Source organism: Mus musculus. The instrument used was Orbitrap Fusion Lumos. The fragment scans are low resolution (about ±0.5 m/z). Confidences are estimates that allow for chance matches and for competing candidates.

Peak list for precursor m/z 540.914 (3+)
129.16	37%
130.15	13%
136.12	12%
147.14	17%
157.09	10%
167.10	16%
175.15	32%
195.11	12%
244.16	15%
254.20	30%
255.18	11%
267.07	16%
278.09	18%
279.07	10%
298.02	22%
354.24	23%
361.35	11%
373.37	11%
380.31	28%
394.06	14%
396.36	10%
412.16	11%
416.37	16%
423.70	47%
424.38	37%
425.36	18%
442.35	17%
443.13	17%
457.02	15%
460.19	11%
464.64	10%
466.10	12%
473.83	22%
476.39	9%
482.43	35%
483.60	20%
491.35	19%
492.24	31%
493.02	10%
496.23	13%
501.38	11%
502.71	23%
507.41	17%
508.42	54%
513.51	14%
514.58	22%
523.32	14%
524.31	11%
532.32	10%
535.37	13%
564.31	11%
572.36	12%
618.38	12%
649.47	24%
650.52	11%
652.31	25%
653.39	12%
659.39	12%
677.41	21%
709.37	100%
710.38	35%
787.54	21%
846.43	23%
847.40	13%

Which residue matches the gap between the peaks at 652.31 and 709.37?
Gap of 57.06 observed, consistent with residue mass 57.02 for glycine (G).

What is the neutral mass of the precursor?
The m/z less the proton mass (1.00728), all multiplied by 3, is 1619.720 Da.

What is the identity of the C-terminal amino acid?
Arginine, R.

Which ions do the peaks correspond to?
175.15 is y1, 361.35 is y3, 652.31 is y6, 709.37 is y7, 846.43 is y8, 423.70 is y8^2, 572.36 is y11^2, 254.20 is b2, 659.39 is b13^2, 460.19 is b4-H2O, 564.31 is b6-H3PO4, 677.41 is b7-H3PO4, 129.16 is a1, 508.42 is p-H3PO4^3, 136.12 is imm Y, 653.39 is y6 iso1, 710.38 is y7 iso1, 847.40 is y8 iso1

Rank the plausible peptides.
RPGS(ph)PSLHGGAYGER - 95%